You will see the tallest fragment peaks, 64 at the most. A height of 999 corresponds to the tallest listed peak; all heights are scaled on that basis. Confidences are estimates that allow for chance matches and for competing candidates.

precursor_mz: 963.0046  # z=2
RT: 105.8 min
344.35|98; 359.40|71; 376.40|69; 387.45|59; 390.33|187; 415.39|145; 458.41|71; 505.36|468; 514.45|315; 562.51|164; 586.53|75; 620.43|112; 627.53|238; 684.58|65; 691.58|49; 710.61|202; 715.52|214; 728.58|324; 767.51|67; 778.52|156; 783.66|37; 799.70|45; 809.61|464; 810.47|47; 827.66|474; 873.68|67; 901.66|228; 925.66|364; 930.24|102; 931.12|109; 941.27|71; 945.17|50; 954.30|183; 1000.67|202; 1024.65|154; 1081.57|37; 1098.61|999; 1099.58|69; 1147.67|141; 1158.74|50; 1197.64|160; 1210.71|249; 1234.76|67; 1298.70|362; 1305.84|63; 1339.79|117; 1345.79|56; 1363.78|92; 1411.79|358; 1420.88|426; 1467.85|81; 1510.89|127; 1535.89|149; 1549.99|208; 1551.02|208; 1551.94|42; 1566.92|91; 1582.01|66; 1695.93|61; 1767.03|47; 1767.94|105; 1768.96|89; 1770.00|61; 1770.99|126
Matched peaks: [(376.40, "y1"), (458.41, "b2"), (505.36, "y2"), (562.51, "y3"), (586.53, "b3"), (691.58, "y4"), (715.52, "b4"), (778.52, "y5"), (873.68, "a5"), (901.66, "b5"), (925.66, "y6"), (954.30, "prec-H2O++"), (1000.67, "b6"), (1024.65, "y7"), (1147.67, "b7"), (1210.71, "y8"), (1234.76, "b8"), (1339.79, "y9"), (1345.79, "b9-H2O"), (1363.78, "b9"), (1420.88, "b10"), (1467.85, "y10"), (1549.99, "b11 or y11-NH3"), (1566.92, "y11")]
Proposed sequence: (tmt)-EVQEWVFSEGEK(tmt)
Confidence: firm
Close rivals: none found
Elemental formula: C82[13C]8H135N17[15N]2O27
Calculated monoisotopic mass: 1923.9984 Da
Backbone bonds with an ion: 11 of 11
Species: Mus musculus

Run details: The sample analysed here came from Mus musculus. Sample conditions: strain: Diversity Outbred; material: heart; mixed in run: 10 mice of ages 6, 12 and 18 months, both sexes. Enzyme used for proteolysis: trypsin. Spectra from Orbitrap Fusion, fragmentation method CID. Fragments were measured at unit resolution, so match them within 0.5 m/z.